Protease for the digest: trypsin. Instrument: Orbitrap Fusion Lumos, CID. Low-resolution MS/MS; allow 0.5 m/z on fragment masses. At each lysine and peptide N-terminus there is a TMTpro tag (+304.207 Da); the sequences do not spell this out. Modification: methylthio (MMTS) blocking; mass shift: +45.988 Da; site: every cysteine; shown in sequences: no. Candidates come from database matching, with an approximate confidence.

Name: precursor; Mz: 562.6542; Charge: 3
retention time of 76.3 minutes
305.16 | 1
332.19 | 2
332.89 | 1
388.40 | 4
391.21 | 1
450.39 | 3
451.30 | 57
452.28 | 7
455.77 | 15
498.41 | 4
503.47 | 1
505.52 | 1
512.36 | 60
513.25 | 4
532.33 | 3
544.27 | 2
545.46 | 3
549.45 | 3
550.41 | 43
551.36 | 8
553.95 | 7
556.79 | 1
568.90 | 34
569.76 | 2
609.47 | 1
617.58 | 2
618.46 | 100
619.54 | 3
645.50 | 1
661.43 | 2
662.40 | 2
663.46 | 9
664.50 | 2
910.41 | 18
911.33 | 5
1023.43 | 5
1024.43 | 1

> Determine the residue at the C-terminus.
Lysine, i.e. K.

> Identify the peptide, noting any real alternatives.
TPCEEILVK
Confidence in the match: confident
Runners-up: -

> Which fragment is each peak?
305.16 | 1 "none"
332.19 | 2 "none"
332.89 | 1 "none"
388.40 | 4 "none"
391.21 | 1 "none"
450.39 | 3 "none"
451.30 | 57 "y1"
452.28 | 7 "y1+i"
455.77 | 15 "b5²⁺"
498.41 | 4 "none"
503.47 | 1 "none"
505.52 | 1 "none"
512.36 | 60 "b6²⁺"
513.25 | 4 "none"
532.33 | 3 "y2-H2O"
544.27 | 2 "none"
545.46 | 3 "none"
549.45 | 3 "none"
550.41 | 43 "y2"
551.36 | 8 "y2+i"
553.95 | 7 "none"
556.79 | 1 "none"
568.90 | 34 "b7²⁺"
569.76 | 2 "none"
609.47 | 1 "none"
617.58 | 2 "none"
618.46 | 100 "b8²⁺"
619.54 | 3 "none"
645.50 | 1 "none"
661.43 | 2 "none"
662.40 | 2 "none"
663.46 | 9 "y3"
664.50 | 2 "y3+i"
910.41 | 18 "b5"
911.33 | 5 "b5+i"
1023.43 | 5 "b6"
1024.43 | 1 "b6+i"

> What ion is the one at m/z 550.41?
That's y2 at m/z 550.41, in other words the last 2 residues (VK), charge 1+.

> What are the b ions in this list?
b5, b6, b7 and b8.